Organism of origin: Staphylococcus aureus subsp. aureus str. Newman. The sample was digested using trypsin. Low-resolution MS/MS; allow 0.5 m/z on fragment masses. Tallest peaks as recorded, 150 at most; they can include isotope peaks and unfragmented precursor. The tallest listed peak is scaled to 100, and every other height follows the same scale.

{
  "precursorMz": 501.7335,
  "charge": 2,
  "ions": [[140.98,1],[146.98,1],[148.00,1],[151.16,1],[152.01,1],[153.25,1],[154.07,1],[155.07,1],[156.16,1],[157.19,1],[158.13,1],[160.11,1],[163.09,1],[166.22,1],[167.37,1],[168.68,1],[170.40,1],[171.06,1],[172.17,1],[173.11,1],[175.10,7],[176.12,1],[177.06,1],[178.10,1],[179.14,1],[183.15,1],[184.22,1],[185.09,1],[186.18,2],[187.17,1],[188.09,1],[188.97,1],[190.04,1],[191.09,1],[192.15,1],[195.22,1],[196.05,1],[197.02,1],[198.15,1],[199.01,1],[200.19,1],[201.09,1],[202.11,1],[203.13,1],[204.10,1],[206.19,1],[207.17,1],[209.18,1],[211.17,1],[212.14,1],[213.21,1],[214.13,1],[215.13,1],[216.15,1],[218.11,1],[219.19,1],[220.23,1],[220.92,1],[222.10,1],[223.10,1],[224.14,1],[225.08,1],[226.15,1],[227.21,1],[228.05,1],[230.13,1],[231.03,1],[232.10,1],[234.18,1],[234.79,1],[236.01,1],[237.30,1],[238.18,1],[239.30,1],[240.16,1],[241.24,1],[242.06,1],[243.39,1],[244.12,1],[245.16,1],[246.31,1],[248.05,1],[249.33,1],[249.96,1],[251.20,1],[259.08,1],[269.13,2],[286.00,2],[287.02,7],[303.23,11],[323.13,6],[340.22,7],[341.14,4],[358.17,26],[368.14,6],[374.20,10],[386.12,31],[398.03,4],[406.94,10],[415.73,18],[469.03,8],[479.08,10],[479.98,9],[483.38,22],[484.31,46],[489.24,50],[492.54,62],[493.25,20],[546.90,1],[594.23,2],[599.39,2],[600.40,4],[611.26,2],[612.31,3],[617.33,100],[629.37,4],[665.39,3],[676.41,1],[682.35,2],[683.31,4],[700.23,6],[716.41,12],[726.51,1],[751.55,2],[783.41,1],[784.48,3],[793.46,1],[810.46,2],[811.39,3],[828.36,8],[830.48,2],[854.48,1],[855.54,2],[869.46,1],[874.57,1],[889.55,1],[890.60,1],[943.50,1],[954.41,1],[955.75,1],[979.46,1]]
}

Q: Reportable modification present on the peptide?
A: No, none.

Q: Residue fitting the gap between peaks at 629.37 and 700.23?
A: Subtraction gives 70.86, which matches the residue mass of alanine (A) (71.04).

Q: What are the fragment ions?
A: 175.10 -> y1 +R; 303.23 -> y2 +Q; 374.20 -> y3 +A; 489.24 -> y4 +D; 617.33 -> y5 +Q; 716.41 -> y6 +V; 830.48 -> y7 +N; 415.73 -> y7²⁺; 287.02 -> b3 +GDN; 386.12 -> b4 +V; 629.37 -> b6 +QD; 700.23 -> b7 +A; 828.36 -> b8 +Q; 599.39 -> y5-H2O; 600.40 -> y5-NH3; 406.94 -> y7-H2O²⁺; 368.14 -> b4-H2O; 611.26 -> b6-H2O; 612.31 -> b6-NH3; 682.35 -> b7-H2O; 683.31 -> b7-NH3; 811.39 -> b8-NH3; 358.17 -> a4; 492.54 -> precursor-H2O²⁺

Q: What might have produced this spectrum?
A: GDNVQDAQR
Assignment confidence: near certain, 99%

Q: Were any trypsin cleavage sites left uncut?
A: Zero.

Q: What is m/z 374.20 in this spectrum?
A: That peak, m/z 374.20, is y3: the last 3 residues (AQR), charge 1+.